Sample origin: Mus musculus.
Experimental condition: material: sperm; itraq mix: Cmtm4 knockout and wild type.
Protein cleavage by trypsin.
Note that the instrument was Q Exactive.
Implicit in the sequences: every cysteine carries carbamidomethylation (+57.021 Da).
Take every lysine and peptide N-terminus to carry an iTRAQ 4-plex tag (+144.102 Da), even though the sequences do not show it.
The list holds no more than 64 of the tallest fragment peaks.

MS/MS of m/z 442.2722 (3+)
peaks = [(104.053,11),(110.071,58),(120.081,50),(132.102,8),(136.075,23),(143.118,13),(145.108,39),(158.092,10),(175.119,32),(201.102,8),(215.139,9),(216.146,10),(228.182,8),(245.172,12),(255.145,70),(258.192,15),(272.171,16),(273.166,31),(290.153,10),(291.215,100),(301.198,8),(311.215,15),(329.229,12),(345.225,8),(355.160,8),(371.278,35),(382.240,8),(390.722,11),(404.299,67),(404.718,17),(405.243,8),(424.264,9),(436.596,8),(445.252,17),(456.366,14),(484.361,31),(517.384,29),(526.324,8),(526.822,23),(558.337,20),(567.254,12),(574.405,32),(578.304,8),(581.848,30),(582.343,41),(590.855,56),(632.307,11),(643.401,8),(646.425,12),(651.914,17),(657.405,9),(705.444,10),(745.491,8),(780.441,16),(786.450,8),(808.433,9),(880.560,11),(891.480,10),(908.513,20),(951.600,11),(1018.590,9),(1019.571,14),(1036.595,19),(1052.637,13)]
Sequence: QTALVELLK and a sodium ion in place of a proton (+21.982 Da), position not fixed by the fragments
Certainty: strong, 90%
Alternative assignments: none found
Protein: Albumin (ALB, P02769); Taxon: Bos taurus; Neutral mass: 1323.795 Da
Peak assignments: {"291.215": "y1", "404.299": "y2", "517.384": "y3", "880.560": "y6", "951.600": "y7", "1052.637": "y8", "526.822": "y8 2+", "273.166": "b1", "445.252": "b3", "558.337": "b4", "657.405": "b5", "808.433": "b6", "245.172": "a1", "436.596": "p-NH3 3+", "145.108": "tag ion"}